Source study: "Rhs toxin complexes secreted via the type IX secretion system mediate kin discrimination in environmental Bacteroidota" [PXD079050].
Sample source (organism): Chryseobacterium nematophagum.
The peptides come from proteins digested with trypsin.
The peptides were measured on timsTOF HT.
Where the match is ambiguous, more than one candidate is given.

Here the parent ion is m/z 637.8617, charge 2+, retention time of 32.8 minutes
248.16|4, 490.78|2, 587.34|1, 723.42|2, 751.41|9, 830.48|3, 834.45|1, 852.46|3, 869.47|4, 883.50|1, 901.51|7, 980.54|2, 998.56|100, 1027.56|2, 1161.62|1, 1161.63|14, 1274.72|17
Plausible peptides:
- IYPASRPLETK (prob. 0.99)
Molecular formula: C58H95N15O17
Intensity explained: 87%
Backbone bonds with an ion: 6 of 10
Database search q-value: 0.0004
Precursor neutral mass: 1273.709 Da
Cleavage: one end was not made by the enzyme
Fragment matches: y9 (998.56), parent (1274.72), y10 (1161.63), y8 (901.51), y2 (248.16), y7 (830.48), y9-H2O^2 (490.78), b9 (1027.56), y5 (587.34), y8-H2O (883.50)